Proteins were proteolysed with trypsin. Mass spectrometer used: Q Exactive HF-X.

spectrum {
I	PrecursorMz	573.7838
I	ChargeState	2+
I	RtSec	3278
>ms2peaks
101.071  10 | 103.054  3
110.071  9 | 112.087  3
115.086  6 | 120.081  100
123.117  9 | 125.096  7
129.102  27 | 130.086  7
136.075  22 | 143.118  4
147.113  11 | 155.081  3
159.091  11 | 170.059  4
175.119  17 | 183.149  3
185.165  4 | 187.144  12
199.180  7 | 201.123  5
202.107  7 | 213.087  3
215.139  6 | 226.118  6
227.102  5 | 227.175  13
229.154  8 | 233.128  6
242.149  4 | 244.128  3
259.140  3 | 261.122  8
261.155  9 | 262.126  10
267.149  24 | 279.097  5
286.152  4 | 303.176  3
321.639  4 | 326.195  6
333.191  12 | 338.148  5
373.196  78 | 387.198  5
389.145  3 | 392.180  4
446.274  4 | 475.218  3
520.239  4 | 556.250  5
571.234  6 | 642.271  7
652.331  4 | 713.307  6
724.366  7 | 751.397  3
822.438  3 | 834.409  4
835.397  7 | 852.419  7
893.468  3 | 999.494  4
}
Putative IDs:
1. FFQYDIWK (99%)
Chemical formula: C59H75N11O13
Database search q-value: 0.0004
Residues the ladder does not order: Y4-D5
Assigned peaks: 147.113 y(1); 333.191 y(2); 446.274 y(3); 724.366 y(5); 852.419 y(6); 999.494 y(7); 129.102 y(1)-H2O; 130.086 y(1)-NH3; 834.409 y(6)-H2O; 835.397 y(6)-NH3; 267.149 a(2); 392.180 int. YDI; 520.239 int. QYDI; 101.071 imm. Q; 120.081 imm. F; 136.075 imm. Y; 159.091 imm. W